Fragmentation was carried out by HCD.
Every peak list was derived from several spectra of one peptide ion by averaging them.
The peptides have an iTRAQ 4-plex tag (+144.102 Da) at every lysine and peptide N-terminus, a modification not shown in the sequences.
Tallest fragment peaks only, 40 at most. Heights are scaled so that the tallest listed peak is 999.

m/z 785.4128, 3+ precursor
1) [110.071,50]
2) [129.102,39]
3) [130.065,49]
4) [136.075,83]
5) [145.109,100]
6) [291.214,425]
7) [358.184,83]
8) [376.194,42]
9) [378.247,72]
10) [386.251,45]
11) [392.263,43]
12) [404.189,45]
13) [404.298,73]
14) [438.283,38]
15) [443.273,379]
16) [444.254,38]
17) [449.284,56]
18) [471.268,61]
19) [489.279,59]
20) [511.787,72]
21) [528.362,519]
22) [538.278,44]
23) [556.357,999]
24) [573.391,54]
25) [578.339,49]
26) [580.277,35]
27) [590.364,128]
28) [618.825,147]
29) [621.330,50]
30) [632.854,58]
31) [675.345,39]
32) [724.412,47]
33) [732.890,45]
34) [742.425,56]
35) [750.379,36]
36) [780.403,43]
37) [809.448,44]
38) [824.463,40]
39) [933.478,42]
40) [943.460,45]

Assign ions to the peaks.
291.214 y1
621.330 y4
750.379 y5
511.787 y6 2+
632.854 y8 2+
933.478 y13 2+
376.194 b3
489.279 b4
780.403 b7
943.460 b8
358.184 b3-H2O
471.268 b4-H2O
136.075 Imm-Y
145.109 intact tag

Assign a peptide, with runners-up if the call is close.
1) SGSIFSGYFLEKENTDK	0.99

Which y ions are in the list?
y1, y4, y5, y6, y8 and y13.